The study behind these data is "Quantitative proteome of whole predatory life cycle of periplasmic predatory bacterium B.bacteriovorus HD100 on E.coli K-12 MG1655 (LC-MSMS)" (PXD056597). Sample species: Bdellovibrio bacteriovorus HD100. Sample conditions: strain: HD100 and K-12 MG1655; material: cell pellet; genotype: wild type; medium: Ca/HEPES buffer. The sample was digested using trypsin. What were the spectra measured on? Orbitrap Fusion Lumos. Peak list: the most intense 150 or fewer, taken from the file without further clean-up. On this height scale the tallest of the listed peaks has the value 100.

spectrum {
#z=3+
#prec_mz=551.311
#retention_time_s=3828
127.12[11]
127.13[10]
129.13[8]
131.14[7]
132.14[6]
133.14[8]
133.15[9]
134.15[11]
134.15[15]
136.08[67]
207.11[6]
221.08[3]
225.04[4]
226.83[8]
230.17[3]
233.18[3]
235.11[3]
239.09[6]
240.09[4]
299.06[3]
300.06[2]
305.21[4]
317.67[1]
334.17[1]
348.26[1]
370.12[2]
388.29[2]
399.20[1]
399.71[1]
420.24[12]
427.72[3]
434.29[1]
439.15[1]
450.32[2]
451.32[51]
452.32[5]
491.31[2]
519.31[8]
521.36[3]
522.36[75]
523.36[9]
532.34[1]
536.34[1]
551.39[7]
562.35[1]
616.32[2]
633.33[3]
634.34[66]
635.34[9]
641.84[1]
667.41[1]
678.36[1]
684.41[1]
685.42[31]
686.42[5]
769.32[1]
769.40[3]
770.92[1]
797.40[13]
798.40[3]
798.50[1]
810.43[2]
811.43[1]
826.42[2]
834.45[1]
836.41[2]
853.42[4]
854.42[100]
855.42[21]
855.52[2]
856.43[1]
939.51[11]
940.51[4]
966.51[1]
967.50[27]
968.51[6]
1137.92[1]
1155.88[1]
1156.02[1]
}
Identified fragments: 451.32 y1, 522.36 y2, 685.42 y3, 798.50 y4, 855.52 y5, 420.24 b1, 519.31 b2, 634.34 b3, 797.40 b4, 854.42 b5, 967.50 b6, 434.29 y1-NH3, 667.41 y3-H2O, 616.32 b3-H2O, 836.41 b5-H2O, 491.31 a2, 769.40 a4, 826.42 a5, 939.51 a6, 207.11 internal YA-CO, 235.11 internal YA, 334.17 internal YGL, 136.08 Imm-Y, 305.21 cleaved tag, 127.12 tag reporter, 127.13 tag reporter, 129.13 tag reporter, 131.14 tag reporter, 132.14 tag reporter, 133.14 tag reporter, 133.15 tag reporter, 134.15 tag reporter, 134.15 tag reporter, 452.32 y1+i, 523.36 y2+i, 635.34 b3+i, 686.42 y3+i, 798.40 b4+i, 855.42 b5+i, 856.43 b5+2i, 940.51 a6+i, 968.51 b6+i
Top hit: [+304.2071]-DVDYGLYAK[+304.2071], confident
Mods: a TMTpro tag on the N-terminus and a TMTpro tag on K9; Chemical formula: C64[13C]14H120N12[15N]4O22; Calculated monoisotopic mass: 1650.9114 Da; Cleavages seen: 8 of 8; Taxon: Bdellovibrio bacteriovorus; Observed mass: 1650.911 Da